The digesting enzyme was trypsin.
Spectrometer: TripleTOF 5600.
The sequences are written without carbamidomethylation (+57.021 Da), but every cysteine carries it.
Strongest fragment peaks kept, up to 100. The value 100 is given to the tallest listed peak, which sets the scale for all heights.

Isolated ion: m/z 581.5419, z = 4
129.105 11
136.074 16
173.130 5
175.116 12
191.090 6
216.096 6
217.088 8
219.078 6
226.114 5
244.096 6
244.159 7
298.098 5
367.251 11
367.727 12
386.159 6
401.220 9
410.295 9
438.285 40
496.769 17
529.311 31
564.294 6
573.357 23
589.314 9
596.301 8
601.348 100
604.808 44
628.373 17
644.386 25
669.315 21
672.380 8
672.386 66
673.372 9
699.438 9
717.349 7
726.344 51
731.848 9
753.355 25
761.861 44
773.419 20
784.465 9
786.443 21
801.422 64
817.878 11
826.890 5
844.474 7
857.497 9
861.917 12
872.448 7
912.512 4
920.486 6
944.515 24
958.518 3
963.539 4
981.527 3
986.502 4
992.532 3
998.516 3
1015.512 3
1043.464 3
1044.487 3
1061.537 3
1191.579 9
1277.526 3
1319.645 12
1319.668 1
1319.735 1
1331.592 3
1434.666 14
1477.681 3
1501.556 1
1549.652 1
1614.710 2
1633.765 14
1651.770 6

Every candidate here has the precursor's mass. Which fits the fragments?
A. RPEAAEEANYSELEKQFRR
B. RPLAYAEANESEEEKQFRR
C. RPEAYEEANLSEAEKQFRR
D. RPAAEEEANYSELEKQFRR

B

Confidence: 99%
Fragment assignments:
mz,ion
136.074,immonium Y
175.116,y1
367.251,b3
367.727,y5^2+
401.220,b7^2+
438.285,b4
496.769,y7^2+
589.314,y4-NH3
596.301,y9-NH3^2+
601.348,b5
604.808,y9^2+
644.386,a6
669.315,y10^2+
672.380,b6
717.349,y11-H2O^2+
726.344,y11^2+
753.355,y12-NH3^2+
761.861,y12^2+
801.422,b7
817.878,y13-NH3^2+
844.474,a8
861.917,y14^2+
872.448,b8
958.518,a9
986.502,b9
992.532,y7
1191.579,y9-NH3
1319.645,y10-H2O
1434.666,y11-NH3
1633.765,y13-H2O
1651.770,y13